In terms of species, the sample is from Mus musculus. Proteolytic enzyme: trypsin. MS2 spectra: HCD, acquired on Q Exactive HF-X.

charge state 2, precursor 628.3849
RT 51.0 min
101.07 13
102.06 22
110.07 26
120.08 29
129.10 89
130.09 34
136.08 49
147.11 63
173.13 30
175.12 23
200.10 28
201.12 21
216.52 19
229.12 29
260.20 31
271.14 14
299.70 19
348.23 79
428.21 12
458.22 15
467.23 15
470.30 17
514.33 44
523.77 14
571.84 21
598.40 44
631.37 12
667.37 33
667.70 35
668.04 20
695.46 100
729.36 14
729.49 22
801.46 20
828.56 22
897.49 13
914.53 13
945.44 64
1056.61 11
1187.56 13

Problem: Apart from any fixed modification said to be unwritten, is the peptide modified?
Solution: Nope.

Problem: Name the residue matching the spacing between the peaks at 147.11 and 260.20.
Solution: Gap: 113.09 | Match: leucine or isoleucine (L/I) | Residue mass: 113.08

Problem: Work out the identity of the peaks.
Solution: 101.07 (Imm-Q); 102.06 (Imm-E); 129.10 (y1-H2O); 130.09 (y1-NH3); 147.11 (y1); 201.12 (a2); 229.12 (b2); 260.20 (y2); 428.21 (b4); 470.30 (y8-NH3++); 514.33 (y9++); 571.84 (y10++); 729.49 (y6); 828.56 (y7)

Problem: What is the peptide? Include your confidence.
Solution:
1. LDAQVKELVLK [0.99]

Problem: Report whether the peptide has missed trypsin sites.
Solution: 1 (after K6).

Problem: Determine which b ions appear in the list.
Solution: b2 and b4.

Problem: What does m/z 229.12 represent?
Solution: The peak at m/z 229.12 is assigned to b2, which represents the first 2 residues (LD), charge 1+.

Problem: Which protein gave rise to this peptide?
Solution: Dolichyl-diphosphooligosaccharide--protein glycosyltransferase subunit 1 (Rpn1, Q91YQ5), residues 555 to 565.